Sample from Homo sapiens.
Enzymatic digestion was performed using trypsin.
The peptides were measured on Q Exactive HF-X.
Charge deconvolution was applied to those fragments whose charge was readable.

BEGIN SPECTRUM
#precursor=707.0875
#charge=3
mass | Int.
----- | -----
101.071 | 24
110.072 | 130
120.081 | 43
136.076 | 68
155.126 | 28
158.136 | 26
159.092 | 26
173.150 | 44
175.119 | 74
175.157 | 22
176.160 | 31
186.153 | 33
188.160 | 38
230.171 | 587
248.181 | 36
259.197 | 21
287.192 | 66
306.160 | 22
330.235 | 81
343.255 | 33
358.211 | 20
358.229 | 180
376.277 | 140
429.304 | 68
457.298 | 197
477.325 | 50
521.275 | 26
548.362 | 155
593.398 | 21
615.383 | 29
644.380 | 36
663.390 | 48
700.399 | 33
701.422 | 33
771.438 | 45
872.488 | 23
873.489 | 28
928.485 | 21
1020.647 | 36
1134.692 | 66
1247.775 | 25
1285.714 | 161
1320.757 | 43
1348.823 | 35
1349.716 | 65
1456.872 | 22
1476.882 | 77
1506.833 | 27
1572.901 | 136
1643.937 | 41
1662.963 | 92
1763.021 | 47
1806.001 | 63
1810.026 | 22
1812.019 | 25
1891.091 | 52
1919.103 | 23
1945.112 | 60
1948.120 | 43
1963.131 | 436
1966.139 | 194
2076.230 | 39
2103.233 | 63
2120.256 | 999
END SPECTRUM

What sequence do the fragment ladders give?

Neutral mass 2118.241 Da (precursor m/z 707.0875, 3+).

From a start of water plus a proton (19.018), the y ions read from the C-terminal end:
y1 376.277: +357.259 = K(+229.16)
y2 477.325: +101.048 = T
y3 548.362: +71.037 = A
y4 663.390: +115.028 = D
y5 1020.647: +357.257 = K(+229.16)
y6 1134.692: +114.045 = N
y7 1247.775: +113.083 = L/I
y8 1348.823: +101.048 = T
y? 1476.882: +128.059 = a mass that would fit Q, or A + G
y? 1662.963: +186.081 = W
Step from the last y ion to MH+: 456.28 = a mass that would fit A + R, or L/I + N, or Q + V, after taking off the terminal +229.16

b series from the N-terminal end, starting value H+ (1.007):
b1 287.192: +286.185 = G with the terminal +229.16
b2 358.229: +71.037 = A
b3 457.298: +99.069 = V
b5 700.399: +243.101 = a mass that would fit D + Q, or E + N, or G + W
b6 771.438: +71.039 = A
b7 872.488: +101.050 = T
b? 1456.872: +584.384 = a gap, left open

The complement of y 1476.882 lies 57.03 from b 700.399: G

The matching sequence is [TMT6plex]-GAVWGATLNK[TMT6plex]DATK[TMT6plex], which has a calculated mass of 2118.241 Da. Caveat: nothing in these steps tells L from I.

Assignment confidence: 99%
Annotated peaks: 376.277 is y1+, 477.325 is y2+, 548.362 is y3+, 663.390 is y4+, 1020.647 is y5+, 1134.692 is y6+, 1247.775 is y7+, 1348.823 is y8+, 1476.882 is y10+, 1662.963 is y11+, 287.192 is b1+, 358.229 is b2+, 457.298 is b3+, 700.399 is b5+, 771.438 is b6+, 872.488 is b7+, 1456.872 is b10+, 615.383 is y7-H2O++, 259.197 is a1+, 330.235 is a2+, 429.304 is a3+, 159.092 is imm W, 230.171 is cleaved tag